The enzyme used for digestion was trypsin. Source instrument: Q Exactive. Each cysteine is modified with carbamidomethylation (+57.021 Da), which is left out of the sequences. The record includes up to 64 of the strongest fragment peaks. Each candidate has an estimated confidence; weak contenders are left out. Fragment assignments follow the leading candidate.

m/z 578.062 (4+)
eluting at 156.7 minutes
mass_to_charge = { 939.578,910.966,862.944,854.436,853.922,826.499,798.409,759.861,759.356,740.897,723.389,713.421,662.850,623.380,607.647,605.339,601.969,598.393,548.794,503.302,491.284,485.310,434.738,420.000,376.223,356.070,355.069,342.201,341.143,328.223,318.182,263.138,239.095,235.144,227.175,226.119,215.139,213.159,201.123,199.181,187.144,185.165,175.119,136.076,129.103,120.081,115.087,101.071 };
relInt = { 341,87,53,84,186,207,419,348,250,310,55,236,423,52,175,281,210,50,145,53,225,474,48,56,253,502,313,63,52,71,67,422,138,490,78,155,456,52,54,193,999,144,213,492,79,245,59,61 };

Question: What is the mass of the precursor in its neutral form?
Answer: Applying (m/z − 1.00728) × 4 yields 2308.219 Da.

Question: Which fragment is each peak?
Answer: y1 +R = 175.119; y4 +ATR = 503.302; y7++ +LHD = 434.738; y8++ +I = 491.284; y9++ +D = 548.794; y10++ +I = 605.339; y11++ +D = 662.850; y13++ +GV = 740.897; y14++ +D = 798.409; y16++ +PQ = 910.966; y16+++ = 607.647; b2 +YV = 263.138; b3 +L = 376.223; y15-NH3++ = 853.922; a2 = 235.144; internal-VL-CO = 185.165; internal-LL-CO = 199.181; internal-VL = 213.159; internal-PQ = 226.119; internal-LL = 227.175; internal-PQD = 341.143; internal-IDI = 342.201; Q immonium = 101.071; Y immonium = 136.076

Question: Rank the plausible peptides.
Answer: {"YVLLPQDGVDIDILHDATRR": "99%"}

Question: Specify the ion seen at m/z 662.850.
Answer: m/z 662.850 is due to y11++, that is, the last 11 residues (DIDILHDATRR), charge 2+.

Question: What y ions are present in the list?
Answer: y1, y4, y7, y8, y9, y10, y11, y13, y14 and y16.